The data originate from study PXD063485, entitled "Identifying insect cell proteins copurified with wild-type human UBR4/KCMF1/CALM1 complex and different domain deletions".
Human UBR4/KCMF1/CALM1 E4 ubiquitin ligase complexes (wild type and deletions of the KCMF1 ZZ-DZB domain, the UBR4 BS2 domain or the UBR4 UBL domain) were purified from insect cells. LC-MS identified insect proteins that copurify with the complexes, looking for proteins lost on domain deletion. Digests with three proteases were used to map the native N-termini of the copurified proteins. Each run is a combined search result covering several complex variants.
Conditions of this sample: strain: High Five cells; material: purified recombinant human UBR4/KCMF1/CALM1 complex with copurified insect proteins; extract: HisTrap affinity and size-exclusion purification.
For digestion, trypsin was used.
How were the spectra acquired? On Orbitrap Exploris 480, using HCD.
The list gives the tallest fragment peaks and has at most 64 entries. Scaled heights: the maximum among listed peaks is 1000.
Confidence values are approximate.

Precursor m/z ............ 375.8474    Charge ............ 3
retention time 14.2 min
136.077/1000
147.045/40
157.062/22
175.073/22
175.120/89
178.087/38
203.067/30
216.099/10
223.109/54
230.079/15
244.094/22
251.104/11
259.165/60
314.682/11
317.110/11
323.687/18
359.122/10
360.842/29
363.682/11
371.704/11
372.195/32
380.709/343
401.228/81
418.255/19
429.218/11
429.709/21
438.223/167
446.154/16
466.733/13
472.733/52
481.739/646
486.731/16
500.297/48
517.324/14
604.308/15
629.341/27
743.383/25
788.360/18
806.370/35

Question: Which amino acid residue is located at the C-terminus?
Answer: R (arginine).

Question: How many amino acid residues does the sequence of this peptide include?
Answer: Peptide length = 9 residues.

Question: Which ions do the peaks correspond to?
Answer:
175.12 → y1 +R
418.26 → y3 +SR
517.32 → y4 +V
259.17 → y4 2+
323.69 → y5 2+ +E
380.71 → y6 2+ +N
438.22 → y7 2+ +D
481.74 → y8 2+ +S
251.10 → b2 +YS
401.23 → y3-NH3
500.30 → y4-NH3
629.34 → y5-NH3
314.68 → y5-H2O 2+
743.38 → y6-NH3
371.70 → y6-H2O 2+
372.20 → y6-NH3 2+
429.22 → y7-H2O 2+
429.71 → y7-NH3 2+
472.73 → y8-H2O 2+
223.11 → a2
175.07 → SD-CO internal
203.07 → SD internal
216.10 → NE-CO internal
230.08 → DN internal
244.09 → NE internal
317.11 → SDN internal
359.12 → DNE internal
446.15 → SDNE internal
136.08 → immonium Y

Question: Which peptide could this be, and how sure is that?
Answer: YSDNEVSRR
Est. probability: 99%

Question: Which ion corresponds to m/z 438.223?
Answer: Assignment for m/z 438.223: y7 2+, i.e. the last 7 residues (DNEVSRR), charge 2+.

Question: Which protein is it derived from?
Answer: Kinesin-like protein KIF20B isoform X1 (LOC113499871, A0A7E5W7P1), residues 6 to 14.

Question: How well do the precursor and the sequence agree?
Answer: Compared with the calculated m/z (375.8476), the error amounts to -0.6 ppm.